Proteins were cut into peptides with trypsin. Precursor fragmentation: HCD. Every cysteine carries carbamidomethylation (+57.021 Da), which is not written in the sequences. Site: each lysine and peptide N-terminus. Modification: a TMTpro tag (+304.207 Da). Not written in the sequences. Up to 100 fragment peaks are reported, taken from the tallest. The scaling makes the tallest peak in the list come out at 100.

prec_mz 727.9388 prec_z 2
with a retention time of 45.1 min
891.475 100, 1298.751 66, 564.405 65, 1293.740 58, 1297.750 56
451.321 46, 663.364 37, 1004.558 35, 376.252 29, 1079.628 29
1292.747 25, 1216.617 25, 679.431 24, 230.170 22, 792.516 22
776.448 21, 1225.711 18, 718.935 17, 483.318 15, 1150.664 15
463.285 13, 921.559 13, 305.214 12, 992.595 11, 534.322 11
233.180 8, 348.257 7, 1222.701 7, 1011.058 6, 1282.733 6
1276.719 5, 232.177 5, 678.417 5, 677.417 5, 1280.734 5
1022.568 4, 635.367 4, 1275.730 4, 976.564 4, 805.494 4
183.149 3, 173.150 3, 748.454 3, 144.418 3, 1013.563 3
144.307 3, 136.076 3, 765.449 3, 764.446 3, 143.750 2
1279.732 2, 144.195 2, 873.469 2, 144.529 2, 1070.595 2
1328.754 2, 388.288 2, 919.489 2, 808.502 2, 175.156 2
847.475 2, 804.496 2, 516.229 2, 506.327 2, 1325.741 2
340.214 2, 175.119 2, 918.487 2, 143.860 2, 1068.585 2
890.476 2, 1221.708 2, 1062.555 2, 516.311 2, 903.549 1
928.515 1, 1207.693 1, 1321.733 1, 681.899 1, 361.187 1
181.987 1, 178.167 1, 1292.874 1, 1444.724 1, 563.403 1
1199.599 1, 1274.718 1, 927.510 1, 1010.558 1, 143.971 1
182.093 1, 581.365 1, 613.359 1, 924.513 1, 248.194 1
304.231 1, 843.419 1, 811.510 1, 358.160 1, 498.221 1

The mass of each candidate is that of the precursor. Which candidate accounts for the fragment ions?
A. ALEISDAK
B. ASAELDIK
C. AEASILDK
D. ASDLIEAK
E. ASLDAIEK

B, sequence ASAELDIK. b and y ions matched: 4 for A, 14 for B, 8 for C, 6 for D and 6 for E.

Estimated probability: 0.99
Peaks accounted for:
* 451.321 = y1
* 564.405 = y2
* 679.431 = y3
* 792.516 = y4
* 921.559 = y5
* 992.595 = y6
* 1079.628 = y7
* 376.252 = b1
* 463.285 = b2
* 534.322 = b3
* 663.364 = b4
* 776.448 = b5
* 891.475 = b6
* 1004.558 = b7
* 903.549 = y5-H2O
* 516.311 = b3-H2O
* 873.469 = b6-H2O
* 348.257 = a1
* 506.327 = a3
* 635.367 = a4
* 748.454 = a5
* 976.564 = a7
* 718.935 = precursor-H2O(2+)
* 358.160 = int(ELD)
* 305.214 = cleaved tag